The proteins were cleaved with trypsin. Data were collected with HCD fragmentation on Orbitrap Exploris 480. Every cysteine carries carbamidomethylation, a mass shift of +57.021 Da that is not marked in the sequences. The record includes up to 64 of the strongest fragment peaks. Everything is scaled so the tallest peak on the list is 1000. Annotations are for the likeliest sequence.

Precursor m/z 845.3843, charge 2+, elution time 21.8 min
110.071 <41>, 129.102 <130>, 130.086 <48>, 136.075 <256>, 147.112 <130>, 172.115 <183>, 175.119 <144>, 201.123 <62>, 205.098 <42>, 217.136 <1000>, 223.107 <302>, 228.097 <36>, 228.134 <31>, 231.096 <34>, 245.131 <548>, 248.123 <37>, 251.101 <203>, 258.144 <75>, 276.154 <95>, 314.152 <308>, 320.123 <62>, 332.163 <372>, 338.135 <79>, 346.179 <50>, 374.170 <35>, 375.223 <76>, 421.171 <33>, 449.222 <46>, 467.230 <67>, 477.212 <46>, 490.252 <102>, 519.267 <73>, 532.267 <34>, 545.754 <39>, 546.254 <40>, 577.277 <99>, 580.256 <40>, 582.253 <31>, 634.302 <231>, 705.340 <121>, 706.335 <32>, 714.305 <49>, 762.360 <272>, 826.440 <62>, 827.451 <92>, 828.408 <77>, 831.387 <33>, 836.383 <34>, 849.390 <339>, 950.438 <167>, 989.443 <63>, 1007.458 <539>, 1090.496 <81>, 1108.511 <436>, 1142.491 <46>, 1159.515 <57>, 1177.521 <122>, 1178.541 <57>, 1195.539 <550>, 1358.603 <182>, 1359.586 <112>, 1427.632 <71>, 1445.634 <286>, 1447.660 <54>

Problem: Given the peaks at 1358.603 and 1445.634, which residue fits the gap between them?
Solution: Difference 87.031, in line with serine (S) (residue mass 87.032).

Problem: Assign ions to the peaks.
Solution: {"y_1 +K": 147.112, "y_2 +E": 276.154, "y_3 +V": 375.223, "y_4 +D": 490.252, "y_5 +S": 577.277, "y_6 +G": 634.302, "y_7 +A": 705.340, "y_8 +G": 762.360, "y_9 +S": 849.390, "y_10 +T": 950.438, "y_11 +G": 1007.458, "y_12 +T": 1108.511, "y_13 +S": 1195.539, "y_14 +Y": 1358.603, "y_15 +S": 1445.634, "b_2 +ML": 245.131, "b_3 +S": 332.163, "b_5 +YS": 582.253, "y_1-H2O": 129.102, "y_1-NH3": 130.086, "y_2-H2O": 258.144, "y_9-H2O": 831.387, "y_11-H2O": 989.443, "y_12-H2O": 1090.496, "y_12-H2O^2": 545.754, "y_13-H2O": 1177.521, "y_15-H2O": 1427.632, "b_3-H2O": 314.152, "b_4-H2O": 477.212, "a_2": 217.136, "precursor-H2O^2": 836.383, "internal LS": 201.123, "internal SY-CO": 223.107, "internal SY": 251.101, "internal SYS-H2O": 320.123, "internal SYS": 338.135, "imm Y": 136.075, "y_12-H2O^2 M+1": 546.254}

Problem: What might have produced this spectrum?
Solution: MLSYSTGTSGAGSDVEK 99%

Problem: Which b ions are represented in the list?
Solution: b2, b3 and b5.

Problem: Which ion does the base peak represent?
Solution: Ion: a_2. m/z: 217.136. Corresponds to the first 2 residues (ML), charge 1+, minus CO.

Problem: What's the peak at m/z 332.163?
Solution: The ion observed at m/z 332.163 is b_3. It represents the first 3 residues (MLS), charge 1+.

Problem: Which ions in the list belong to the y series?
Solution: y1, y2, y3, y4, y5, y6, y7, y8, y9, y10, y11, y12, y13, y14 and y15.